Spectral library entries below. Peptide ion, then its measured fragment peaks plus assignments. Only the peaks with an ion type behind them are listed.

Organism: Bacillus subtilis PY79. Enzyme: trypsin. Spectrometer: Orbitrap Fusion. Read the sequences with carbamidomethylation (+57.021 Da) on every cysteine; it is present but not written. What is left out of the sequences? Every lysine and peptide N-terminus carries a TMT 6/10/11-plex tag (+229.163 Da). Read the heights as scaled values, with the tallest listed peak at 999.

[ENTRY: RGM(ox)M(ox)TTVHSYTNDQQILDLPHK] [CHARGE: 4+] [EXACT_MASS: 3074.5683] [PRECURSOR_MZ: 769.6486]
110.072 [190] imm H
230.171 [289] whole tag
235.120 [77] int(PH)
376.277 [570] y1+
513.337 [661] y2+
610.390 [999] y3+
723.474 [140] y4+
838.503 [154] y5+
875.464 [70] b6-CH4SO+
951.586 [141] y6+
974.537 [110] b7-CH4SO+
1038.532 [92] b7+
1111.592 [191] b8-CH4SO+
1175.590 [114] b8+
1198.624 [129] b9-CH4SO+
1262.623 [105] b9+
1691.806 [377] b13-CH4SO+
1755.805 [171] b13+
1819.868 [250] b14-CH4SO+
1883.869 [123] b14+
2011.926 [90] b15+
Confidence in the match: confident

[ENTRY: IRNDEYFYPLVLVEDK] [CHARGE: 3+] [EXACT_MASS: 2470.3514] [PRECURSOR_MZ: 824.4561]
120.081 [406] imm F
136.076 [479] imm Y
230.171 [972] whole tag
376.277 [999] y1+
491.305 [245] y2+
620.348 [516] y3+
719.417 [427] y4+
728.428 [317] b4+
832.500 [376] y5+
857.472 [487] b5+
931.569 [176] y6+
992.537 [266] a6+
1020.533 [466] b6+
1039.540 [696] b15-H2O++
1139.607 [675] a7+
1167.602 [780] b7+
1330.666 [726] b8+
Confidence in the match: confident

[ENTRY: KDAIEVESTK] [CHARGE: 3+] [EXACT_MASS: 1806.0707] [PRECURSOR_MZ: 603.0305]
230.171 [489] whole tag
376.277 [391] y1+
477.325 [79] y2+
559.434 [51] a1+
564.357 [144] y3+
587.429 [70] b1+
693.401 [116] y4+
702.458 [999] b2+
773.495 [153] b3+
792.469 [79] y5+
858.579 [105] a4+
886.577 [71] b4+
921.512 [63] y6+
987.626 [70] a5+
1015.620 [248] b5+
1105.633 [233] y8+
1114.690 [57] b6+
1220.658 [42] y9+
1243.738 [67] b7+
Confidence in the match: confident

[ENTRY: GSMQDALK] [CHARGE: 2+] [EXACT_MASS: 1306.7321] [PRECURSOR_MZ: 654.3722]
230.171 [856] whole tag
259.198 [44] a1+
287.193 [119] b1+
346.230 [100] a2+
374.225 [206] b2+
376.277 [483] y1+
477.271 [121] a3+
489.362 [180] y2+
505.266 [166] b3+
560.399 [506] y3+
605.330 [81] a4+
633.325 [177] b4+
675.426 [165] y4+
748.352 [999] b5+
786.461 [49] y5-NH3+
791.394 [74] a6+
803.485 [88] y5+
819.389 [383] b6+
904.479 [95] a7+
932.474 [245] b7+
934.526 [62] y6+
1021.558 [69] y7+
Confidence in the match: confident

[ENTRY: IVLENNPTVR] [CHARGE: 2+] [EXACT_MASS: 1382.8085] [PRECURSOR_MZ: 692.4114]
158.093 [64] y1-NH3+
175.120 [303] y1+
230.171 [999] whole tag
257.162 [68] y2-NH3+
274.189 [60] y2+
315.261 [396] a1+
343.256 [481] b1+
414.330 [59] a2+
442.325 [406] b2+
455.263 [209] y4-NH3+
472.290 [212] y4+
555.409 [276] b3+
569.307 [104] y5-NH3+
586.334 [74] y5+
684.453 [365] b4+
700.377 [271] y6+
798.496 [366] b5+
829.420 [165] y7+
884.544 [115] a6+
895.513 [116] b6-NH3+
912.539 [457] b6+
942.504 [327] y8+
1041.573 [689] y9+
1110.638 [60] b8+
Confidence in the match: confident